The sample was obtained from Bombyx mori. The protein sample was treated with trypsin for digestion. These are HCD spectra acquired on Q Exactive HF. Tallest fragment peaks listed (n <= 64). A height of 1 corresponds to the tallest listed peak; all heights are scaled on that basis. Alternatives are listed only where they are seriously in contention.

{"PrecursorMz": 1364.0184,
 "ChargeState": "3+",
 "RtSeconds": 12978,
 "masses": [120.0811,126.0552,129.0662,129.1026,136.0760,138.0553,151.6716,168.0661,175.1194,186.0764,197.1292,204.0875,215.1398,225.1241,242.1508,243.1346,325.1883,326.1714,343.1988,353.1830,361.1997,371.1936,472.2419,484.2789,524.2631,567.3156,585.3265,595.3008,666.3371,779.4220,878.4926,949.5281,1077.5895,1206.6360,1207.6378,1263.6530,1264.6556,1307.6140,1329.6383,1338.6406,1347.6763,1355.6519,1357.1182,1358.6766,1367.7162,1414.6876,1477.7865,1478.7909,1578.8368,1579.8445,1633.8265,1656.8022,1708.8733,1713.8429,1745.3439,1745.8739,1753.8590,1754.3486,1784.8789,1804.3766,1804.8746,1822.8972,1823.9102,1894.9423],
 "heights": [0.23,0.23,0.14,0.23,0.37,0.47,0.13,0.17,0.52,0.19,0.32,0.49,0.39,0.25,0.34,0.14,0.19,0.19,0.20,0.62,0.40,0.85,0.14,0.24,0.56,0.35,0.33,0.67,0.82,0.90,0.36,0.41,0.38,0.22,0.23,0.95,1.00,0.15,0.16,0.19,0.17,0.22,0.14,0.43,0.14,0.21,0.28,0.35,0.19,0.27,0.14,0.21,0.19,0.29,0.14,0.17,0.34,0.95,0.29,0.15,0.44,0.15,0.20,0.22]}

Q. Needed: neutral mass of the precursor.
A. A neutral mass of 4089.033 Da follows from (m/z − 1.00728) × 3.

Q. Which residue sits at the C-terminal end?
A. Arginine (R)

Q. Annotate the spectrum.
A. 175.1194 y1 | 361.1997 y2 | 524.2631 y3 | 595.3008 y4 | 666.3371 y5 | 779.4220 y6 | 878.4926 y7 | 949.5281 y8 | 1077.5895 y9 | 1206.6360 y10 | 1263.6530 y11 | 1477.7865 y13 | 1578.8368 y14 | 1822.8972 y16 | 243.1346 b2 | 371.1936 b3 | 484.2789 b4 | 585.3265 b5 | 225.1241 b2-H2O | 353.1830 b3-H2O | 567.3156 b5-H2O | 215.1398 a2 | 343.1988 a3 | 242.1508 internal-LQ | 136.0760 immonium Y | 1207.6378 y10 isotope | 1264.6556 y11 isotope | 1478.7909 y13 isotope | 1579.8445 y14 isotope | 1823.9102 y16 isotope

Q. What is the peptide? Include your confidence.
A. ELQITPDGIVGHSVGEIGC[+57.0215]AYADETLTGEQAVLAAYWR (98%)

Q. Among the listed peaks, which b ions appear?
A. b2, b3, b4 and b5.

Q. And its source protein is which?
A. Fatty acid synthase (A0A8R2R2F9), residues 581 to 618.